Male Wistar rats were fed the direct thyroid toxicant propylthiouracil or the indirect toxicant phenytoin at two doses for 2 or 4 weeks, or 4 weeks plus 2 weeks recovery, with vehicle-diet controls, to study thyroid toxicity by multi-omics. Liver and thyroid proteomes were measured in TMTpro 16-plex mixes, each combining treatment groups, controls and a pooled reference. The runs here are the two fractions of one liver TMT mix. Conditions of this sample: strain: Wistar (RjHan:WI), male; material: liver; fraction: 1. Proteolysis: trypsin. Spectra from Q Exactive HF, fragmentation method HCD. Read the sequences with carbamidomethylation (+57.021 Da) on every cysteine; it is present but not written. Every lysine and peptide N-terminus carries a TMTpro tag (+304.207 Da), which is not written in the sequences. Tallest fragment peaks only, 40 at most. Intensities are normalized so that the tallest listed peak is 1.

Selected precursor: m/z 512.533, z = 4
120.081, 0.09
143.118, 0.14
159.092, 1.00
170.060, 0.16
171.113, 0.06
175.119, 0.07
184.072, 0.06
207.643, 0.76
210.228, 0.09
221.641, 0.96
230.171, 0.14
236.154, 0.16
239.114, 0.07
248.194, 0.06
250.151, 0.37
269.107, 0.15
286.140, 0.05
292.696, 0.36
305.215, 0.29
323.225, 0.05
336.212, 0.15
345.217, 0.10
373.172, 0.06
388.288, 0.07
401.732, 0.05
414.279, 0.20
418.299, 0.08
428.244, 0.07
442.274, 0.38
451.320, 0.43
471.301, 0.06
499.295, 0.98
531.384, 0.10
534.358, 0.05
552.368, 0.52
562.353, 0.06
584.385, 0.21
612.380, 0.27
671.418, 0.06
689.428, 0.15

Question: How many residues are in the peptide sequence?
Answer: It has 13 residues.

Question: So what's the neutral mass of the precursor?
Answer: From (m/z − 1.00728) × 4 we get 2046.103 Da.

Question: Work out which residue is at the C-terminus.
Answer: It is lysine (K).

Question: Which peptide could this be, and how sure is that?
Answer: HGIWGSGLDMHTK (prob. 99%)

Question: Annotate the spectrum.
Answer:
m/z 143.118: internal-GI-CO
m/z 159.092: Imm-W
m/z 171.113: internal-GI
m/z 221.641: b1++
m/z 239.114: internal-HT
m/z 250.151: b2++
m/z 269.107: internal-MH
m/z 286.140: internal-GLD
m/z 305.215: tag ion
m/z 336.212: y3-H2O++
m/z 345.217: y3++
m/z 373.172: internal-SGLD
m/z 401.732: y4-H2O++
m/z 414.279: a1
m/z 428.244: b5++
m/z 442.274: b1
m/z 451.320: y1
m/z 471.301: a2
m/z 499.295: b2
m/z 534.358: y2-H2O
m/z 552.368: y2
m/z 584.385: a3
m/z 612.380: b3
m/z 671.418: y3-H2O
m/z 689.428: y3

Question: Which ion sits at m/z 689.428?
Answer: It is y3 at m/z 689.428: the last 3 residues (HTK), charge 1+.

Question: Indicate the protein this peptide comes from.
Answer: S-methylmethionine--homocysteine S-methyltransferase BHMT2 (Bhmt2, Q68FT5), residues 319 to 331.

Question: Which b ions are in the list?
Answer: b1, b2, b3 and b5.